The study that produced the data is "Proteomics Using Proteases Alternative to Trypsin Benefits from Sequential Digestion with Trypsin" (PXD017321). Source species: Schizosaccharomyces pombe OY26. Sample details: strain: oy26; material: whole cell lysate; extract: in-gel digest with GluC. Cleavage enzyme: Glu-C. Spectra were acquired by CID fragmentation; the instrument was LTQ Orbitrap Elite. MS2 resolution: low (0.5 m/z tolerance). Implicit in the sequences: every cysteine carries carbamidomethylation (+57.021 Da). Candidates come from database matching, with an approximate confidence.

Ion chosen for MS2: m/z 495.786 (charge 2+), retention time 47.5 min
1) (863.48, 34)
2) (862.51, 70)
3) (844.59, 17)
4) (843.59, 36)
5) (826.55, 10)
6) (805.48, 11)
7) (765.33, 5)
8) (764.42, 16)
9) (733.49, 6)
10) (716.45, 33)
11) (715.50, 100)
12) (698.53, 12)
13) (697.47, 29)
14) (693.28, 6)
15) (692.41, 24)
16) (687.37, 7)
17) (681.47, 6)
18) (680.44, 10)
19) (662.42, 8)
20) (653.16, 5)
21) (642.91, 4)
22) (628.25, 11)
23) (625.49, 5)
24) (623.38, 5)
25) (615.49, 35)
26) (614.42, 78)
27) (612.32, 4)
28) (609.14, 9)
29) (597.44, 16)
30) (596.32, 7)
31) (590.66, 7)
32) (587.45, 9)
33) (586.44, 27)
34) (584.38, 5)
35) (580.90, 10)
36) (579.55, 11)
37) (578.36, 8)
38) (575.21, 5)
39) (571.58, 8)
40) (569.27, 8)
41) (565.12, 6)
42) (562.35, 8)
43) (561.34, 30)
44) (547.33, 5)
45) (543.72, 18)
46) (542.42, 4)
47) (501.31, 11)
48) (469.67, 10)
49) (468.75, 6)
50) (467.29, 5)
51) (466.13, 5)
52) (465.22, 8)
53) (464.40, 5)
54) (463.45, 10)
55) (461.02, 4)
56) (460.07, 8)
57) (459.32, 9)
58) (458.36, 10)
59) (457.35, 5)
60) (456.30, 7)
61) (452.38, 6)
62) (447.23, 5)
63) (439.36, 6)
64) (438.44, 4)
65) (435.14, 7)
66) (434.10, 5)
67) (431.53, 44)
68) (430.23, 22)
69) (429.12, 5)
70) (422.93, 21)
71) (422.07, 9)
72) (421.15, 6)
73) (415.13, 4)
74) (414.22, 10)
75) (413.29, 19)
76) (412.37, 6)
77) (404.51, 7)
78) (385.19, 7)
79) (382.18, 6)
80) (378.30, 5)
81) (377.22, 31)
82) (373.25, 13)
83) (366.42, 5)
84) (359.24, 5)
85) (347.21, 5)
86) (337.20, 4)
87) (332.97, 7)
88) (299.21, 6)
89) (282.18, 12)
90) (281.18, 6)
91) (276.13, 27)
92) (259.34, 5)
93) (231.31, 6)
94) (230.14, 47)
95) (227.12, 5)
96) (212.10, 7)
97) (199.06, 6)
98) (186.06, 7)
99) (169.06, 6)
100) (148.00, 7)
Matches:
  KGLMAITKE, 99%
Molecular formula: C43H79N11O13S | Monoisotopic mass: 989.5580 Da | Matched intensity: 56% | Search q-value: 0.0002 | Observed mass: 989.557 Da | Residues whose order the peaks leave open: none
Ion assignments: 148.00: y1, 169.06: b2-NH3, 276.13: y2, 282.18: b3-NH3, 299.21: b3, 359.24: y3-H2O, 377.22: y3, 378.30: y3 isotope, 412.37: b4-H2O, 413.29: b4-NH3, 430.23: b4, 501.31: b5, 561.34: y5, 562.35: y5 isotope, 586.44: a6, 596.32: b6-H2O, 597.44: b6-NH3, 614.42: b6, 615.49: b6 isotope, 692.41: y6, 693.28: y6 isotope, 697.47: b7-H2O, 698.53: b7-H2O isotope, 715.50: b7, 716.45: b7 isotope, 805.48: y7, 826.55: b8-NH3, 843.59: b8, 844.59: b8 isotope, 862.51: y8, 863.48: y8 isotope